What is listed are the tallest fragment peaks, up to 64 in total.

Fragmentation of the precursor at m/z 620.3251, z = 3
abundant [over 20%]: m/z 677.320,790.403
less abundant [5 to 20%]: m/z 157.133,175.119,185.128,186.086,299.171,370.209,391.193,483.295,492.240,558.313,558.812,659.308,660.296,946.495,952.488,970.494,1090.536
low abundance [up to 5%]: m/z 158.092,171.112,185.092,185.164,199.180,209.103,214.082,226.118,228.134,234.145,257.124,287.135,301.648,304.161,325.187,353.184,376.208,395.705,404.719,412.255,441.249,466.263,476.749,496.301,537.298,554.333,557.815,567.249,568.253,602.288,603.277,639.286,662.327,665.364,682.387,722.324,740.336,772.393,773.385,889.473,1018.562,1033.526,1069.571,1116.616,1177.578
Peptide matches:
1. LALNAAQSGSGVLGQTSER: 99%
Chemical formula: C76H131N25O29 | Precursor mass error: -0.5 ppm | Matched intensity: 79% | Cleavages seen: 14 of 18 | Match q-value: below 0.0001 | Species: Ruegeria pomeroyi | Measured neutral mass: 1857.953 Da | Stretches of unproven order: L1-A2, L3-N4, S8-G9, G14-Q15
Peak identities: 157.13 a2; 158.09 y1-NH3; 171.11 internal LG; 175.12 y1; 185.13 b2; 186.09 internal NA; 228.13 internal LN; 257.12 internal NAA; 287.14 y2-NH3; 299.17 internal ALN; 301.65 y5-H2O^2+; 304.16 y2; 370.21 internal ALNA; 391.19 y3; 395.71 y7^2+; 412.26 b4; 466.26 b5-NH3; 483.30 b5; 492.24 y4; 537.30 b6-NH3; 554.33 b6; 602.29 y5-H2O; 603.28 y5-NH3; 659.31 y6-H2O; 660.30 y6-NH3; 665.36 b7-NH3; 677.32 y6; 682.39 b7; 772.39 y7-H2O; 773.39 y7-NH3; 790.40 y7; 889.47 y8; 946.50 y9; 952.49 b11-H2O; 970.49 b11; 1033.53 y10; 1069.57 b12; 1177.58 y12

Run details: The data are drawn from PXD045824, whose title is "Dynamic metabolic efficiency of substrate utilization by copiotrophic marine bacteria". Species in the dataset: Alteromonas macleodii and Ruegeria pomeroyi DSS-3. Conditions of this sample: strain: DSS-3; material: cells; medium: acetate. The enzyme used for digestion was trypsin. Measured on Orbitrap Fusion.